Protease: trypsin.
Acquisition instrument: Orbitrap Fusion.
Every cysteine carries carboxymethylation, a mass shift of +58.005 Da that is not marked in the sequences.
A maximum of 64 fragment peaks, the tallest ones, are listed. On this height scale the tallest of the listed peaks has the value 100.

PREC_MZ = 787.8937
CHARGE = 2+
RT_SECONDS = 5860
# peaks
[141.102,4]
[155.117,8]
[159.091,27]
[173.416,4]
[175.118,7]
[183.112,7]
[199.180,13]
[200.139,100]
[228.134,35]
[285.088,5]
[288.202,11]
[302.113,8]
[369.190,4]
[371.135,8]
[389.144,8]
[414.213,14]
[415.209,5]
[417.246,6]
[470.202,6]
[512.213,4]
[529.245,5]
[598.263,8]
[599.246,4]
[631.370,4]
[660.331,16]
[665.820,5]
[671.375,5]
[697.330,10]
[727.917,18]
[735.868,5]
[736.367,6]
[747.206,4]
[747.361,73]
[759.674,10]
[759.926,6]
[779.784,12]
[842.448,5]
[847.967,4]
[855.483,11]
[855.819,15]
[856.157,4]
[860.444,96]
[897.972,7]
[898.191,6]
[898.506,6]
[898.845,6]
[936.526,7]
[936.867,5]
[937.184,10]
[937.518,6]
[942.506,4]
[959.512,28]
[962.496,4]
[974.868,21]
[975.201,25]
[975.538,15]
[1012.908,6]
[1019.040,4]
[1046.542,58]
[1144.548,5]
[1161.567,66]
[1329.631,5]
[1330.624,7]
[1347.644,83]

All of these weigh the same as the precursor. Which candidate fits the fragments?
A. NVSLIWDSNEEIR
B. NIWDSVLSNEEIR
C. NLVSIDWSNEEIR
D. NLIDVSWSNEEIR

B. Count the b and y ions that match: 6 for A, 13 for B, 8 for C and 7 for D.

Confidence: 99%
Fragment ions: {"a2": 200.139, "y7": 860.444, "y11": 1347.644, "y6": 747.361, "y10": 1161.567, "y9": 1046.542, "b2": 228.134, "y8": 959.512, "immonium W": 159.091, "y5": 660.331, "b3": 414.213, "y2": 288.202, "b6-H2O": 697.330, "int. WD": 302.113, "int. WDS-H2O": 371.135, "int. WDS": 389.144, "b5-H2O": 598.263, "y11-NH3": 1330.624, "y1": 175.118, "y3": 417.246, "b4": 529.245, "y10-NH3": 1144.548, "y11-NH3^2": 665.820, "y11-H2O": 1329.631, "b5-NH3": 599.246, "b4-NH3": 512.213}